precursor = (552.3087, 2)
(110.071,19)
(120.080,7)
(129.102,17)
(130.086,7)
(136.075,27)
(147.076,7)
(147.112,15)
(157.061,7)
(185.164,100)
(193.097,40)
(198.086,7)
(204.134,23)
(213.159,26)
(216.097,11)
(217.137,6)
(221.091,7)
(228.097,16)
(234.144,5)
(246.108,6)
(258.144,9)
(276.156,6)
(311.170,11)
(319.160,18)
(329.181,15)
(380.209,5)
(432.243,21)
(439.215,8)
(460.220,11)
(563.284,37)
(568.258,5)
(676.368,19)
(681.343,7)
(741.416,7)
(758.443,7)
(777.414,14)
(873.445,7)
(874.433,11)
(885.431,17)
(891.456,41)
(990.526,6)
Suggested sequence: LVNTIMLDGK
ID confidence: 0.99
Mods: none | Cleavages seen: 9 of 9 | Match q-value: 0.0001 | Measured neutral mass: 1102.603 Da
Peak assignments: 129.102 = y1-H2O, 130.086 = y1-NH3, 147.112 = y1, 185.164 = a2, 198.086 = internal NT-H2O, 204.134 = y2, 213.159 = b2, 216.097 = internal NT, 311.170 = internal NTI-H2O, 319.160 = y3, 329.181 = internal NTI, 380.209 = y7-H2O(2+), 432.243 = y4, 460.220 = internal NTIM, 563.284 = y5, 676.368 = y6, 777.414 = y7, 873.445 = y8-H2O, 874.433 = y8-NH3, 891.456 = y8, 990.526 = y9
Probably co-isolated: GYGFIEYEK, charge 2, m/z 553.26; its peaks: 221.091 = b2, 276.156 = y2, 439.215 = y3, 568.258 = y4, 681.343 = y5, 885.431 = y7

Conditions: Protease: trypsin. The instrument in this experiment was Orbitrap Exploris 480; ions were fragmented by HCD.